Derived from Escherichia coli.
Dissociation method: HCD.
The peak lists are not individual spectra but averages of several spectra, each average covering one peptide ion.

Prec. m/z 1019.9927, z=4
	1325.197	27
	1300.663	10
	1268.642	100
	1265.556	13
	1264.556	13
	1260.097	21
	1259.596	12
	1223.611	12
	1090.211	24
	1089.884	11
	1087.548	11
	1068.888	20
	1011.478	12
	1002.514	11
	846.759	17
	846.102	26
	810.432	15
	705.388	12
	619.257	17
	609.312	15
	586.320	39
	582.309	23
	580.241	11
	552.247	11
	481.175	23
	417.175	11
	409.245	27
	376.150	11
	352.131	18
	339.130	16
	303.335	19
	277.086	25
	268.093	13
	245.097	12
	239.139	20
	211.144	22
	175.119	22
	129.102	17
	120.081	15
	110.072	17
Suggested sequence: GFM(ox)EVETPM(ox)M(ox)QVIPGGAAARPFITHHNALDLDMYLR
P(correct): 90%
Molecular formula: C179H278N48O53S4
Calculated mass: 4075.9417 Da
Intensity explained: 54%
Bond coverage: 9 of 35
Protein match: Lysine--tRNA ligase (lysS, P0A8N3)
Organism: Escherichia coli
Fragment matches:
immonium H: 110.072
immonium F: 120.081
y1: 175.119
int. IP: 211.144
int. PM(ox): 245.097
int. M(ox)E: 277.086
b3: 352.131
int. M(ox)EV: 376.150
b4-CH4SO: 417.175
b4: 481.175
a5: 552.247
b5: 580.241
y4: 582.309
int. PM(ox)M(ox)QV: 619.257
y6: 810.432
y23+++: 846.102
y10: 1223.611
y23++: 1268.642
y24++: 1325.197